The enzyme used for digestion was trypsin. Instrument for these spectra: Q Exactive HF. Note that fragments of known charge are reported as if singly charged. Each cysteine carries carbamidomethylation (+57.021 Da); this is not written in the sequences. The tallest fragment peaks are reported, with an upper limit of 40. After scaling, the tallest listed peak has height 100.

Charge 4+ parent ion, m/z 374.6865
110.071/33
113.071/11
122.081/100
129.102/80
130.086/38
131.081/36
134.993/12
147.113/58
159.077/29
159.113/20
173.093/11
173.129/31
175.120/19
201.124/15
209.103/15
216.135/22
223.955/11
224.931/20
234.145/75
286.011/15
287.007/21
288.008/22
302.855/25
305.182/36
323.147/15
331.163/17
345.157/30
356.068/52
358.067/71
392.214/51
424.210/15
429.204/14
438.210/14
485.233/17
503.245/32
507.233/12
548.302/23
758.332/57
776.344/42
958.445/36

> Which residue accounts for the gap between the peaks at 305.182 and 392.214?
The gap amounts to 87.032; the matching residue is serine (S) at residue mass 87.032.

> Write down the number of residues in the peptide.
15 amino acid residues.

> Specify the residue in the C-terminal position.
Lysine, K.

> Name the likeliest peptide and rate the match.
{"GTAHNAHSVTQSASK": "99%"}

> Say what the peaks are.
147.11 = y(1); 234.15 = y(2); 305.18 = y(3); 392.21 = y(4); 159.08 = b(2); 345.16 = b(7)²⁺; 776.34 = b(8); 438.21 = b(9)²⁺; 129.10 = y(1)-H2O; 130.09 = y(1)-NH3; 216.14 = y(2)-H2O; 503.25 = y(5)-NH3; 758.33 = b(8)-H2O; 429.20 = b(9)-H2O²⁺; 958.45 = b(10)-H2O; 131.08 = a(2); 173.09 = int. TA; 173.13 = int. VT-CO; 201.12 = int. VT; 209.10 = int. AH; 323.15 = int. AHN; 110.07 = immonium H